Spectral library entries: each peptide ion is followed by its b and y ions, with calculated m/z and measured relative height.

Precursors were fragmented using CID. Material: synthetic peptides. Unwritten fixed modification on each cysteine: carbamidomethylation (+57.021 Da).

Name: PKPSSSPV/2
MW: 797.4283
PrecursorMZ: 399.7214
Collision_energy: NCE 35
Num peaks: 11
215.139 729 y2+
226.155 599 b2+
302.171 90 y3+
323.208 230 b3+
341.182 230 b7++
389.203 10 y4+
410.240 30 b4+
497.272 70 b5+
573.288 999 y6+
584.304 500 b6+
701.383 60 y7+

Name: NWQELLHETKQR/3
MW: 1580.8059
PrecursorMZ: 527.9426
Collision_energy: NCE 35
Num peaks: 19
266.664 60 y4++
301.130 120 b2+
303.178 20 y2+
331.185 20 y5++
399.714 90 y6++
429.188 40 b3+
431.272 20 y3+
456.257 60 y7++
512.799 210 y8++
532.320 30 y4+
558.231 20 b4+
576.278 20 b9++
577.320 270 y9++
641.349 999 y10++
661.363 50 y5+
671.315 20 b5+
734.389 120 y11++
784.399 10 b6+
798.422 20 y6+

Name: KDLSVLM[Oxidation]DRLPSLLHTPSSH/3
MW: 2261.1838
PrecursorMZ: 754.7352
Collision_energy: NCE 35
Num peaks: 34
243.109 34 y2+
244.129 34 b2+
330.141 17 y3+
333.154 17 y6++
357.213 51 b3+
427.194 339 y4+
444.245 17 b4+
528.241 169 y5+
537.784 119 b9++
543.314 51 b5+
594.326 119 b10++
642.853 34 b11++
656.398 51 b6+
665.300 169 y6+
672.873 237 y12++
686.369 34 b12++
730.386 119 y13++
742.911 542 b13++
778.384 68 y7+
799.453 119 b14++
803.433 85 b7+
860.446 339 y15++
867.982 305 b15++
891.468 34 y8+
909.980 288 y16++
918.460 660 b8+
953.496 322 y17++
978.500 169 y9+
1010.548 491 b18++
1054.064 390 b19++
1067.552 999 y19++
1075.553 119 y10+
1187.645 34 b10+
1188.637 34 y11+